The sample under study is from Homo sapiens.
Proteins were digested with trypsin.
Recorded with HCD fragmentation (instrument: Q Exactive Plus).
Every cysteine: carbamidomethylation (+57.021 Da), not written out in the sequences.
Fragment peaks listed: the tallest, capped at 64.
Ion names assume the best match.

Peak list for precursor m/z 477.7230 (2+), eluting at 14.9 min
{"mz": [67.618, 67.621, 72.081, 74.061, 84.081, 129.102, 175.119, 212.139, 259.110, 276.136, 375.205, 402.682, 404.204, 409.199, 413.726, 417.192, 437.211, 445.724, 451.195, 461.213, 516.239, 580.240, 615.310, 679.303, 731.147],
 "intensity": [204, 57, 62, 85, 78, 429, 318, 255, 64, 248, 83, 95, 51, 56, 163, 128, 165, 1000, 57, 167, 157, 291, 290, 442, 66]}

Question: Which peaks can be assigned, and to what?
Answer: immonium V (72.081) | immonium K-NH3 (84.081) | y(1) (175.119) | b(2)-CH4SO (212.139) | b(2)-NH3 (259.110) | b(2) (276.136) | b(3) (375.205) | y(6)^2 (404.204) | p-CH4SO^2 (445.724) | y(3) (451.195) | y(4)-CH4SO (516.239) | y(4) (580.240) | y(5)-CH4SO (615.310) | y(5) (679.303)

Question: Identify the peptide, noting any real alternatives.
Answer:
1. M(ox)KVEM(ox)ER [99%]

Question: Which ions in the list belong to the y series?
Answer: y1, y3, y4, y5 and y6.

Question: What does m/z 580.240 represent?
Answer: m/z 580.240 is identified as y(4), representing the last 4 residues (EMER), charge 1+.

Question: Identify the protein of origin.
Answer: Hexokinase-2 (HK2, P52789), residues 491 to 497.